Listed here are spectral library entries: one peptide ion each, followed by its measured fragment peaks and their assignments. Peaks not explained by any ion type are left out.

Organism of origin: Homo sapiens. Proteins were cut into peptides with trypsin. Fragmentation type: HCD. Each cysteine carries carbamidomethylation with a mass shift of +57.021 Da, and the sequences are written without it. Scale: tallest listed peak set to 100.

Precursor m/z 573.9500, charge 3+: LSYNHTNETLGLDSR
110.071 7 immonium H
136.076 9 immonium Y
158.093 2 y(1)-17
173.128 14 a(2)
175.119 8 y(1)
201.123 17 b(2)
245.123 2 y(2)-17
251.102 8 int SY
252.108 8 int NH
262.151 77 y(2)
360.151 3 y(3)-17
377.179 14 y(3)
399.222 2 int LGLD
490.262 10 y(4)
521.735 8 b(9)-18^2+
530.745 5 b(9)^2+
547.284 100 y(5)
612.802 6 y(11)-18^2+
621.807 5 y(11)^2+
660.368 37 y(6)
678.823 2 y(12)^2+
716.341 3 b(6)
751.355 3 y(13)-18^2+
760.360 6 y(13)^2+
761.417 15 y(7)
794.873 3 y(14)-18^2+
795.368 9 y(14)-17^2+
803.876 22 y(14)^2+
830.379 2 b(7)
890.461 3 y(8)
959.414 10 b(8)
1004.505 7 y(9)
1042.456 13 b(9)-18
1060.473 6 b(9)
1105.552 9 y(10)
Chance of being right: 99%

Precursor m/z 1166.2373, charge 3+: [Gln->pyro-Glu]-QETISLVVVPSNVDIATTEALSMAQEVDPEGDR
284.160 5 int VPS
299.135 7 int PSN
300.192 5 int SLV
342.129 10 b(3)
347.167 10 y(3)
398.204 10 int VPSN
399.260 8 int SLVV
427.218 20 a(4)
437.202 12 b(4)-18
455.213 50 b(4)
513.230 19 int PSNVD
524.235 46 b(5)-18
542.245 23 b(5)
573.262 100 y(5)
626.314 10 int PSNVDI
637.319 60 b(6)-18
655.329 24 b(6)
688.289 30 y(6)
726.398 3 a(7)
754.397 65 b(7)
787.358 12 y(7)
853.466 25 b(8)
916.400 14 y(8)
952.533 4 b(9)
1027.432 4 y(9)-17
1044.458 15 y(9)
1115.496 26 y(10)
1246.538 15 y(11)
1264.586 4 y(24)-17^2+
1273.087 13 y(24)^2+
1322.628 4 y(25)^2+
1333.570 30 y(12)
1446.653 13 y(13)
1517.692 13 y(14)
1646.730 9 y(15)
1747.787 9 y(16)
1848.842 12 y(17)
1919.875 17 y(18)
2032.956 4 y(19)
2147.985 6 y(20)
Chance of being right: 99%

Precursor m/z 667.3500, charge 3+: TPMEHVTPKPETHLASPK
104.053 19 immonium M
110.072 44 immonium H
129.102 70 y(1)-18
130.086 13 y(1)-17
147.113 23 y(1)
171.113 31 a(2)
199.108 25 b(2)
226.155 81 y(2)-18
237.134 27 int HV
244.165 70 y(2)
331.197 20 y(3)
338.182 14 int HVT
402.235 14 y(4)
490.264 50 y(9)^2+
554.310 15 y(10)^2+
594.269 13 int PMEHV
596.248 18 b(5)
602.836 13 y(11)^2+
633.664 41 y(17)^3+
652.379 13 y(6)
661.676 17 precursor-17^3+
677.305 13 b(6)-18
695.316 38 b(6)
753.426 21 y(7)
771.425 22 y(14)^2+
778.355 14 b(7)-18
796.363 25 b(7)
835.947 23 y(15)^2+
901.468 21 y(16)^2+
961.508 19 y(9)-18
979.520 100 y(9)
1204.666 19 y(11)
1305.714 15 y(12)
Chance of being right: 99%